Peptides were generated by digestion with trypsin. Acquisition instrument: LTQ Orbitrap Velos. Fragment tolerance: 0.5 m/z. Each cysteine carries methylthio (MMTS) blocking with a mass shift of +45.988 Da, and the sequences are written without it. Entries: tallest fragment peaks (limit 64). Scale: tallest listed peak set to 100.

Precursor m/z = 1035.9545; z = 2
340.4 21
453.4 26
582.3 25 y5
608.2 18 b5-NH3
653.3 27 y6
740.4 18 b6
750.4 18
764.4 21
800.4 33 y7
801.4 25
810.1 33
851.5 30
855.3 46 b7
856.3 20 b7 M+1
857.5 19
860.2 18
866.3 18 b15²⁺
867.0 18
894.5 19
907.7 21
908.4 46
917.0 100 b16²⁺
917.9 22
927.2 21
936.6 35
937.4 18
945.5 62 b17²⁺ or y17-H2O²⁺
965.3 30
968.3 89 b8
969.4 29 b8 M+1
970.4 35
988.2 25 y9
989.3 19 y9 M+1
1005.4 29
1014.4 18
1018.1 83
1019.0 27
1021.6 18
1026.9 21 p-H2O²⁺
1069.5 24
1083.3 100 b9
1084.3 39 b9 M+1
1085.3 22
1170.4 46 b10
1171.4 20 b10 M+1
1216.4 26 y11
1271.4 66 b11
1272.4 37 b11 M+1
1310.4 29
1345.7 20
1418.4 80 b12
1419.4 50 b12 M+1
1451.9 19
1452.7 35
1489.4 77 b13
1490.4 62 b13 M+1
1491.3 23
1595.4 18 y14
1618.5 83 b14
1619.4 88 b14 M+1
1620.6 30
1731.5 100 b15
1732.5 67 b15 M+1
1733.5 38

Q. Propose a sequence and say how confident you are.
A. YKAICDDLDSTFAELTGY
Estimated probability: 99%

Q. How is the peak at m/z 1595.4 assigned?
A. The identity of the m/z 1595.4 peak is y14: the last 14 residues (CDDLDSTFAELTGY), charge 1+.

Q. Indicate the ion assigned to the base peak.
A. m/z 917.0 is due to b16²⁺, that is, the first 16 residues (YKAICDDLDSTFAELT), charge 2+.

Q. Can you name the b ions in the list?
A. b6, b7, b8, b9, b10, b11, b12, b13, b14, b15 and b16.

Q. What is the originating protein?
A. Tropomyosin-1 (A0A7S5LK41), residues 267 to 284.